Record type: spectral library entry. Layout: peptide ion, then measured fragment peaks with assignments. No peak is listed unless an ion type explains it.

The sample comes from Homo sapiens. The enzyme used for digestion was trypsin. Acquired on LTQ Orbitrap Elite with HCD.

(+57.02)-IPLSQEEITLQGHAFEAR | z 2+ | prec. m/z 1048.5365
```
120.081:28 <imm F>
143.118:89 <a1+>
175.119:42 <y1+>
240.170:20 <a2+>
246.156:31 <y2+>
268.165:33 <b2+>
381.249:22 <b3+>
522.270:31 <y4+>
593.307:35 <y5+>
684.317:28 <internal PLSQEE>
725.379:19 <b6+>
730.365:24 <y6+>
787.384:74 <y7+>
854.422:40 <b7+>
858.414:20 <y15++>
915.440:62 <y8+>
963.491:53 <y17++>
1028.530:40 <y9+>
1129.573:100 <y10+>
1242.650:40 <y11+>
1371.705:36 <y12+>
1500.753:35 <y13+>
1715.842:45 <y15+>
1828.921:22 <y16+>
1925.974:23 <y17+>
```
Confidence: 85%

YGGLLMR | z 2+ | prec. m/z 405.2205
```
136.076:59 <imm Y>
158.092:12 <y1-NH3+>
175.119:59 <y1+>
199.180:7 <internal LL-CO>
217.137:7 <internal LM-CO>
227.175:8 <internal LL>
245.130:3 <internal LM>
250.118:65 <a3+>
278.114:10 <b3+>
289.132:24 <y2-NH3+>
306.158:24 <y2+>
391.196:3 <b4+>
402.212:10 <y3-NH3+>
419.243:100 <y3+>
515.301:7 <y4-NH3+>
532.326:92 <y4+>
```
Confidence: 85%

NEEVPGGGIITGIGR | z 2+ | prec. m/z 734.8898
```
175.118:6 <y1+>
216.097:9 <a2+>
226.081:8 <b2-H2O+>
227.066:4 <b2-NH3+>
229.117:2 <internal EV>
232.138:2 <y2+>
244.092:52 <b2+>
254.147:2 <internal VPG>
259.092:2 <internal EE>
269.123:4 <internal PGGG>
355.123:6 <b3-H2O+>
356.106:8 <b3-NH3+>
373.134:51 <b3+>
382.207:6 <internal PGGGI>
472.202:2 <b4+>
499.292:9 <y11++>
503.290:6 <y5+>
616.376:6 <y6+>
843.504:2 <y9+>
900.518:8 <y10+>
979.568:2 <y11-H2O+>
980.548:6 <y11-NH3+>
997.577:100 <y11+>
1096.639:5 <y12+>
1225.685:4 <y13+>
```
Confidence: 99%